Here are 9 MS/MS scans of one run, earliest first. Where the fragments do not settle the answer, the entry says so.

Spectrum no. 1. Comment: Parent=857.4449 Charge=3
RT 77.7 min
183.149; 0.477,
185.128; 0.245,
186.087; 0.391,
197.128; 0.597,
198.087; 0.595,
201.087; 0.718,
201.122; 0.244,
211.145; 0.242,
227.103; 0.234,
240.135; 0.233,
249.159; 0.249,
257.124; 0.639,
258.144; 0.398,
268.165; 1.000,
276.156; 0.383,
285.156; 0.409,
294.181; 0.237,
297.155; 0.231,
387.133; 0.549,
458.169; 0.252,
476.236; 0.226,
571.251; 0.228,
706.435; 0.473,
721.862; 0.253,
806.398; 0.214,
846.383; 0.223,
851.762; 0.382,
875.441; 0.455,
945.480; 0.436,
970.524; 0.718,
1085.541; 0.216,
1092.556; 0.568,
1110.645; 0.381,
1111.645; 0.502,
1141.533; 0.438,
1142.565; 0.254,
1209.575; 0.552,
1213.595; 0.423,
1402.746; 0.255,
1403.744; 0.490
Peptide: AINC[Carbamidomethyl]ATSGVVGLVNC[Carbamidomethyl]LRREPGGNR
Probability correct: 35%
Lower-ranked matches: -
Ion assignments: b2 at 185.128, precursor-NH3(3+) at 851.762, y18(2+) at 970.524

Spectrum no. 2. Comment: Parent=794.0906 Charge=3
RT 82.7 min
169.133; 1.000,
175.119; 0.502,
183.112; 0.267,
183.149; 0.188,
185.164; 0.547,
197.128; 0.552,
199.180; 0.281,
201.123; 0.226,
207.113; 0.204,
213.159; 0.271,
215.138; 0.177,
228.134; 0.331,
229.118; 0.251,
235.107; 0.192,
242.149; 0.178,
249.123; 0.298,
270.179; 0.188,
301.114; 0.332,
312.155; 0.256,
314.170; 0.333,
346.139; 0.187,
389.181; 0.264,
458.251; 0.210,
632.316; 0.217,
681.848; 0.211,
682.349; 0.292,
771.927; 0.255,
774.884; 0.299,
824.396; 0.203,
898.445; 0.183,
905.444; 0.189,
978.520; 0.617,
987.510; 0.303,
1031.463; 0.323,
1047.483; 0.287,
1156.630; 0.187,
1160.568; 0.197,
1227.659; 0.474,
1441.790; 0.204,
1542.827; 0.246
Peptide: IDPVN[Deamidated]GQITTIAVLDRESPNVK
Probability correct: 85%
Lower-ranked matches: -
Ion assignments: a2 at 201.123, b2 at 229.118, int. N[Deamidated]GQ at 301.114, int. DPV at 312.155, y14(2+) at 771.927, y18(2+) at 978.520, y10 at 1156.630, y11 at 1227.659, y13 at 1441.790, y14 at 1542.827

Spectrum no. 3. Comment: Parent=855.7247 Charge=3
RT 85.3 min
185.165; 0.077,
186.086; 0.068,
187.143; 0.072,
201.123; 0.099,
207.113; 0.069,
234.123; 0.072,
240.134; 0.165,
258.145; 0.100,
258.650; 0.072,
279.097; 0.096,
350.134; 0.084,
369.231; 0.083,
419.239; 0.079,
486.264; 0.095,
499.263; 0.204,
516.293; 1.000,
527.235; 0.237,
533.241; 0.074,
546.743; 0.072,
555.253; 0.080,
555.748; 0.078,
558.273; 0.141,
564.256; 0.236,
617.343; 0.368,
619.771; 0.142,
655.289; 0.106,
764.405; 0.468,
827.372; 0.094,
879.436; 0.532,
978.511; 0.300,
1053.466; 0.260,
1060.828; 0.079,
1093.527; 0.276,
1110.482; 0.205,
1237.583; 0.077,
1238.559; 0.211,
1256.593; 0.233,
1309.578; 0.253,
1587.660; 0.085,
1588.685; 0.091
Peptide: [Carbamidomethyl]-VTYHPDGPEGQAYDVDFTPPFR
Probability correct: 65%
Lower-ranked matches: -
Ion assignments: int. GQ at 186.086, b2-H2O at 240.134, b2 at 258.145, y4(2+) at 258.650, int. YD at 279.097, int. AYD at 350.134, y3 at 419.239, y4-NH3 at 499.263, y4 at 516.293, b9(2+) at 527.235, b10-H2O(2+) at 546.743, b10(2+) at 555.748, b4 at 558.273, y5 at 617.343, b11(2+) at 619.771, b12(2+) at 655.289, y6 at 764.405, b7 at 827.372, y7 at 879.436, y8 at 978.511, b9 at 1053.466, y9 at 1093.527, b10 at 1110.482, b11 at 1238.559, y10 at 1256.593, b12 at 1309.578, b14 at 1587.660

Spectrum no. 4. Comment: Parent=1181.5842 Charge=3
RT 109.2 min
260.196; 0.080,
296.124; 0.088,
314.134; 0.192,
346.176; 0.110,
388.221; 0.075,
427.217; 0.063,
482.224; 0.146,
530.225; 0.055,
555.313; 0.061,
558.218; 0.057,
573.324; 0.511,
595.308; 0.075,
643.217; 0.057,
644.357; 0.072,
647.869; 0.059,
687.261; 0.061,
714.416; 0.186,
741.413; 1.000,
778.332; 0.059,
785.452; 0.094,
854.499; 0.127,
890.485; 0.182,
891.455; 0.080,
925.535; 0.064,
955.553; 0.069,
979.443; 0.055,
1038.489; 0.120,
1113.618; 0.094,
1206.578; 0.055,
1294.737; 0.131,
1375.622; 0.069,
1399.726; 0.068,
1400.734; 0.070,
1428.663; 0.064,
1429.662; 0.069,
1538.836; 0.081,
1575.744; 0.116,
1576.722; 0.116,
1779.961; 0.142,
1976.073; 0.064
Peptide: EEGPYEVEVTYDGVPVPGSPFPLEAVAPTKPSK[Carbamidomethyl]
Probability correct: 20%
Lower-ranked matches: EEGPYEVEVTYDGVPVPGSPFPLEAVAPTK[Carbamidomethyl]PSK - 10%
These differ only in where the modification sits.
Ion assignments (top candidate): y3 at 388.221, b5-H2O at 558.218, y12(2+) at 647.869, b6-H2O at 687.261, y6 at 714.416, y7 at 785.452, y17(2+) at 890.485, y9 at 955.553, y12 at 1294.737, y14 at 1538.836, y17 at 1779.961, y19 at 1976.073

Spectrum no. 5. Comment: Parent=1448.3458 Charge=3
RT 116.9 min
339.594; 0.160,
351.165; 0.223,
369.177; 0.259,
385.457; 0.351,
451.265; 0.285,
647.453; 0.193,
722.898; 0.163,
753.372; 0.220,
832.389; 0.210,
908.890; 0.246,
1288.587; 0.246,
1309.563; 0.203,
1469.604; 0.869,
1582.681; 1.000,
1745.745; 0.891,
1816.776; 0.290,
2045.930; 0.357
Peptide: ELGSIDGVQQISLEDALSSQEVEVAYIC[Carbamidomethyl]SESSSHEDYIR
Probability correct: 60%
Lower-ranked matches: -
Ion assignments: b4-H2O at 369.177, y3 at 451.265, b8-H2O at 753.372, y6 at 832.389, y15(2+) at 908.890, y11 at 1309.563, y12 at 1469.604, y13 at 1582.681, y14 at 1745.745, y15 at 1816.776

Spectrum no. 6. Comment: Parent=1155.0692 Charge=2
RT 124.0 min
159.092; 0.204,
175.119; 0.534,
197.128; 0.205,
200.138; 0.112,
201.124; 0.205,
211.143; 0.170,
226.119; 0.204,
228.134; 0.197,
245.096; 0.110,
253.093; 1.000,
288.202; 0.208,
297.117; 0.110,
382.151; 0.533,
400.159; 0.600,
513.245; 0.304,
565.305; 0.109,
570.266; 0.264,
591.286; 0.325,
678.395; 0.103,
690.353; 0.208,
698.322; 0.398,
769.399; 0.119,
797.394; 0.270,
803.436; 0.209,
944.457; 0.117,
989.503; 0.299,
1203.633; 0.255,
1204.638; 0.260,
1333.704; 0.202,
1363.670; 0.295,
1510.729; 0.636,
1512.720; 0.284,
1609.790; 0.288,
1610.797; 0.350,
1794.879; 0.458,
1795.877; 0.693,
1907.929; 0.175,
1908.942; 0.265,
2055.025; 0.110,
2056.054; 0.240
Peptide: HDFLGQVFC[Carbamidomethyl]TLGEIVGSQGSR as its M+2 isotope
Probability correct: 99%
Lower-ranked matches: -
Ion assignments: y1 at 175.119, int. QV-CO at 200.138, int. QV at 228.134, b2 at 253.093, b3-H2O at 382.151, b3 at 400.159, b4 at 513.245, b5 at 570.266, y6 at 591.286, y7 at 690.353, b6 at 698.322, a7 at 769.399, b7 at 797.394, y8 at 803.436, b8 at 944.457, y10 at 989.503, y12 at 1203.633, y12 M+1 at 1204.638, y13 at 1363.670, y14 at 1510.729, y15 at 1609.790, y15 M+1 at 1610.797, y17 at 1794.879, y17 M+1 at 1795.877, y19 at 2055.025

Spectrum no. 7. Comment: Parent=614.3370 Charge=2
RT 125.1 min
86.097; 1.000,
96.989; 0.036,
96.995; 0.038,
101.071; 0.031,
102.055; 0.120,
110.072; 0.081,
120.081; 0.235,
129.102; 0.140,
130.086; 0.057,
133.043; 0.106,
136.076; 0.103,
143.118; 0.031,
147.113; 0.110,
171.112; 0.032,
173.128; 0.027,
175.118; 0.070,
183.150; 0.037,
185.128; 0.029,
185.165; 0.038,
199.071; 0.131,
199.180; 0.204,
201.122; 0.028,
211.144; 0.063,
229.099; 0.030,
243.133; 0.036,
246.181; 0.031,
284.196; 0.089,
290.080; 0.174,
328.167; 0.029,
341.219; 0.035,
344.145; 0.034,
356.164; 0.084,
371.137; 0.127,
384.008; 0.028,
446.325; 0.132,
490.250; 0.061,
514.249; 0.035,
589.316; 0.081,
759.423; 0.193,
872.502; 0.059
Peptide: C[Pyro-carbamidomethyl]LVLGLVDEVK
Probability correct: 70%
Lower-ranked matches: -
Ion assignments: Imm-L/I at 86.097, Imm-E at 102.055, y1-H2O at 129.102, y1-NH3 at 130.086, int. LG-CO at 143.118, y1 at 147.113, int. LG at 171.112, a2 at 229.099, y2 at 246.181, int. LGL at 284.196, a3 at 328.167, int. VDE at 344.145, b3 at 356.164, y4 at 490.250, y5 at 589.316, y7 at 759.423, y8 at 872.502

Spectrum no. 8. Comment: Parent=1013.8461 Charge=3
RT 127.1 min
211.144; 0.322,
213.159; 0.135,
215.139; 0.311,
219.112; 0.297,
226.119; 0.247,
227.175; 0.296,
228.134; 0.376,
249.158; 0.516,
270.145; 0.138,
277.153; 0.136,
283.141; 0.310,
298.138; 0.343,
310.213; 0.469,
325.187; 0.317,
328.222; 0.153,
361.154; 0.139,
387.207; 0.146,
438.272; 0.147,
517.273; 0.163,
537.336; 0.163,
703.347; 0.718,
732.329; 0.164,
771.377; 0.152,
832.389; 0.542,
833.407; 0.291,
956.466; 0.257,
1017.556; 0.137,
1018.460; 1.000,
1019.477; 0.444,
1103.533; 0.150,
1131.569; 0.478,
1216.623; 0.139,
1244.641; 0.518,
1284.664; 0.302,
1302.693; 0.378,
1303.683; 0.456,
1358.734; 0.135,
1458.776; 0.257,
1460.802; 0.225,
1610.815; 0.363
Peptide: no peptide assigned

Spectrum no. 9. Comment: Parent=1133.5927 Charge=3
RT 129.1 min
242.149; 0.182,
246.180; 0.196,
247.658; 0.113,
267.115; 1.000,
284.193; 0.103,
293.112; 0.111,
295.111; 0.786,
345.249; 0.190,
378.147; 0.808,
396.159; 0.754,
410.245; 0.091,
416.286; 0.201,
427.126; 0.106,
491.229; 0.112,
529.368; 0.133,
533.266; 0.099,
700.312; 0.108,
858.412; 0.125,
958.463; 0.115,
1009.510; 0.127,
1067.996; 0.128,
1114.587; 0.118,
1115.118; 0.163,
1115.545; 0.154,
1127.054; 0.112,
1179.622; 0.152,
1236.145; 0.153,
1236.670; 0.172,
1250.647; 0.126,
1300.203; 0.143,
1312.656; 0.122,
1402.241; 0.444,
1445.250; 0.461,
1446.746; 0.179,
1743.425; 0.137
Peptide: YMTISGFQIEETIDRETSGN[Deamidated]LEQLLLAVVK
Probability correct: 65%
Lower-ranked matches: YMTISGFQIEETIDRETSGNLEQ[Deamidated]LLLAVVK - 10%
These differ only in where the modification sits.
Ion assignments (top candidate): int. QI at 242.149, y2 at 246.180, a2 at 267.115, b2 at 295.111, y3 at 345.249, b3-H2O at 378.147, b3 at 396.159, y4 at 416.286, b4-H2O at 491.229, y5 at 529.368, y21(2+) at 1179.622, y23(2+) at 1300.203, y25(2+) at 1402.241

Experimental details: Species of origin: Homo sapiens. The sample: strain: SW1710; material: cultured cells; genotype: HDAC5 overexpression (lentiviral); health: urothelial carcinoma; medium: DMEM GlutaMAX with 10% fetal calf serum. Digestion enzyme: trypsin. The instrument in this experiment was Q Exactive; ions were fragmented by HCD.